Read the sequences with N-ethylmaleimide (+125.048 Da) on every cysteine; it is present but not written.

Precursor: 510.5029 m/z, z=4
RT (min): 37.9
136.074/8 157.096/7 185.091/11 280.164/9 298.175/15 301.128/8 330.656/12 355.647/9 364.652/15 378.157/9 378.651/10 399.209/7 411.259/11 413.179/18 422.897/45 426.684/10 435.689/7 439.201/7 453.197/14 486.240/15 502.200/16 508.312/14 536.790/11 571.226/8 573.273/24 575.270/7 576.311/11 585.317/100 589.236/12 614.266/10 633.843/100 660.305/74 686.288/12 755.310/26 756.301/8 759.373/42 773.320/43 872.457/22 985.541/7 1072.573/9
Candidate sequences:
- SPHYSNSPPSLLVSSSSHR, 99%
Mods: none
Intensity explained: 88%
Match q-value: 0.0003
Protein match: Prokaryotic-type class I peptide chain release factors domain-containing protein (FGENESH: predicted gene_3.249, A0A0K3CBC7)
Protein positions: 108-126
Taxon: Rhodotorula toruloides
Order not shown by the fragments: S1-P2, H3-N6, S17-R19
Assigned peaks: immonium Y (136.07), a2 (157.10), b2 (185.09), internal-PSL-H2O (280.16), internal-PSL (298.18), internal-HY (301.13), y6²⁺ (330.66), b7-H2O²⁺ (378.16), b7-NH3²⁺ (378.65), y3 (399.21), internal-PSLL (411.26), y12³⁺ (422.90), b8-H2O²⁺ (426.68), b8²⁺ (435.69), y4 (486.24), internal-HYSN (502.20), internal-PPSLL (508.31), y10²⁺ (536.79), y5 (573.27), b11-H2O²⁺ (575.27), y11-H2O²⁺ (576.31), y11²⁺ (585.32), y12²⁺ (633.84), y6 (660.31), b6 (686.29), b7-H2O (755.31), b7-NH3 (756.30), y7 (759.37), b7 (773.32), y8 (872.46), y9 (985.54), y10 (1072.57)

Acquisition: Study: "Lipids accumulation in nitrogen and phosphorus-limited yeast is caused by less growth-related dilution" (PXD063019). Species listed for the study: Yarrowia lipolytica and Rhodotorula toruloides. The sample: strain: IFO0880; material: cells; method: label-free data-dependent acquisition, Orbitrap Fusion Lumos. Peptides were produced with trypsin as the protease. Fragmentation method: HCD.